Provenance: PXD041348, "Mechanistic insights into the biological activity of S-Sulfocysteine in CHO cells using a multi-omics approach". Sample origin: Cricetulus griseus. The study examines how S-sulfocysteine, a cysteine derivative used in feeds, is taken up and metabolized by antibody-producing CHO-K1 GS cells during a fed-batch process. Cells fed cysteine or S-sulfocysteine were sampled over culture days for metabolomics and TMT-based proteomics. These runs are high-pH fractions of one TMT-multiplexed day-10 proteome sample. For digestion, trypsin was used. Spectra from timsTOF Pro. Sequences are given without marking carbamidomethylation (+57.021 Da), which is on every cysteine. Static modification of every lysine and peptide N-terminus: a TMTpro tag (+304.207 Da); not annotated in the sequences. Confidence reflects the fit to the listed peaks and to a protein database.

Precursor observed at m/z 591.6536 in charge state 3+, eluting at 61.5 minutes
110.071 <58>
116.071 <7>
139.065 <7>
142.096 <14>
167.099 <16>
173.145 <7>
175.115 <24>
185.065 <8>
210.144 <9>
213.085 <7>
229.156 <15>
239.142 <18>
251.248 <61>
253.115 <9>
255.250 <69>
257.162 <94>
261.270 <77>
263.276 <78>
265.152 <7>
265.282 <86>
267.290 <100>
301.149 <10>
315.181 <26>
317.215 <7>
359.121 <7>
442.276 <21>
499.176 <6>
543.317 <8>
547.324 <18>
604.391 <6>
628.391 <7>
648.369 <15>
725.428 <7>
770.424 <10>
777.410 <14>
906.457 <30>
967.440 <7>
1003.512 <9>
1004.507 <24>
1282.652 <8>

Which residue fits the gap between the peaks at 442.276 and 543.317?
The difference is 101.041, which corresponds to threonine (T), residue mass 101.048.

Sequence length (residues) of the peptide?
Peptide length = 13 residues.

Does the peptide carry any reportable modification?
No, nothing to report.

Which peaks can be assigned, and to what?
110.07 [immonium H], 257.16 [y(2)-NH3], 442.28 [b(1)], 543.32 [b(2)], 547.32 [y(5)], 648.37 [y(6)], 777.41 [y(7)], 906.46 [y(8)], 1003.51 [y(9)]

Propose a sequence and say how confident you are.
HTLNPEETSSVVR, firm

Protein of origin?
Nucleoporin NUP188 (LOC100753702, A0A8C2MUP0), residues 396 to 408 (other genes whose proteins hold it: 1).